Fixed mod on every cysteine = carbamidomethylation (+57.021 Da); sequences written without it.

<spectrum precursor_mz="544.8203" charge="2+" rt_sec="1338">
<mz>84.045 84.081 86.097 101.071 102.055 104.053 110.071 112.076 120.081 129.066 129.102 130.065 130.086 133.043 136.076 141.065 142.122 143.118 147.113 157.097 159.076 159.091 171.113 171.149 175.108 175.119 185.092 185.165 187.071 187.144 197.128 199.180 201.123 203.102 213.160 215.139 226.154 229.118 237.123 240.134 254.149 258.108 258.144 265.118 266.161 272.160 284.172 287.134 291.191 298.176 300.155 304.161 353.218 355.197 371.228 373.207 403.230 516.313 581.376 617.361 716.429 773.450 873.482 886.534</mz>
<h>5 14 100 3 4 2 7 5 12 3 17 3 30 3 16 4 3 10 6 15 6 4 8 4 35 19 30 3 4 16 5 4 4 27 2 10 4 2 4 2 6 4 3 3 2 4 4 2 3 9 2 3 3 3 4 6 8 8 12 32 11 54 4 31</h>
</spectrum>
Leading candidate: TTLGVTLVER
Probability correct: 0.99
Modified residues: none
Intensity explained: 74%
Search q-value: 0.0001
Organism: Thermoclostridium stercorarium
Residues whose order the peaks leave open: none
Peak assignments: [(84.045, "immonium E-H2O"), (86.097, "immonium L/I"), (102.055, "immonium E"), (129.102, "int(GV-CO)"), (143.118, "int(LG-CO)"), (157.097, "int(GV)"), (171.113, "int(LG)"), (175.108, "a2"), (175.119, "y1"), (185.092, "b2-H2O"), (185.165, "int(LV-CO)"), (187.144, "int(TL-CO)"), (197.128, "int(TL-H2O)"), (201.123, "int(VT)"), (203.102, "b2"), (213.160, "int(LV)"), (215.139, "int(TL)"), (229.118, "int(VE)"), (240.134, "int(GVT-H2O)"), (254.149, "int(TLG-H2O)"), (258.144, "int(GVT)"), (272.160, "int(TLG)"), (287.134, "y2-NH3"), (298.176, "b3-H2O"), (304.161, "y2"), (355.197, "b4-H2O"), (371.228, "int(TLGV)"), (373.207, "b4"), (403.230, "y3"), (516.313, "y4"), (617.361, "y5"), (716.429, "y6"), (773.450, "y7"), (886.534, "y8")]

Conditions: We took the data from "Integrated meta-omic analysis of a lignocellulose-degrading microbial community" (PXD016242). The enzyme used for digestion was trypsin. The mass spectrometer used was Q Exactive, with HCD as the fragmentation method.